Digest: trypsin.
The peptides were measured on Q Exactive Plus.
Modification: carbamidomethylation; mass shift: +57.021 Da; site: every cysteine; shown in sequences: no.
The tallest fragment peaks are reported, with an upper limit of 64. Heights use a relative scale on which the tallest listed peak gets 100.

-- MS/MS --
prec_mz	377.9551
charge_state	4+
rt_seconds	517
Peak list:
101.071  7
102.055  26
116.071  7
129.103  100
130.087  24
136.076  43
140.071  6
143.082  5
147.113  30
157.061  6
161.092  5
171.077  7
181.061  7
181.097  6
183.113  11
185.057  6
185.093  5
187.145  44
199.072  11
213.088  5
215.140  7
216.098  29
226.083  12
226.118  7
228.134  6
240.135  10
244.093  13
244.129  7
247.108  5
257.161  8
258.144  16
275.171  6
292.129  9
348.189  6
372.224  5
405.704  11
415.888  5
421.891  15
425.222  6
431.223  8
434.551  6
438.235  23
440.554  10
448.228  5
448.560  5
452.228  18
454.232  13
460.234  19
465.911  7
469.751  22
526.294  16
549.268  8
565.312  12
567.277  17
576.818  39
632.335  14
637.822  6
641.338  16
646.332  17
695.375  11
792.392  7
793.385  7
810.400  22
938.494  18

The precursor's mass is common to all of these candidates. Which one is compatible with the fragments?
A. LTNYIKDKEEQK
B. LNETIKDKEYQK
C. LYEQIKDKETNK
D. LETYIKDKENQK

The answer is B.

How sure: very high
Peak assignments:
- 129.103: y1-H2O
- 187.145: TI-CO internal
- 136.076: immonium Y
- 576.818: y9(2+)
- 147.113: y1
- 216.098: NE-CO internal
- 102.055: immonium E
- 130.087: y1-NH3
- 438.235: y3
- 810.400: y6
- 469.751: y7(2+)
- 938.494: y7
- 567.277: y4
- 258.144: y2-NH3
- 641.338: y10(2+)
- 526.294: y8(2+)
- 632.335: y10-H2O(2+)
- 244.093: NE internal
- 226.083: NE-H2O internal
- 695.375: y5
- 405.704: y6(2+)
- 292.129: YQ internal
- 257.161: y2-H2O
- 549.268: y4-H2O
- 215.140: TI internal
- 244.129: KD internal
- 792.392: y6-H2O
- 465.911: y11(3+)
- 101.071: immonium Q
- 228.134: b2
- 275.171: y2
- 348.189: y5(2+)
- 372.224: KDK internal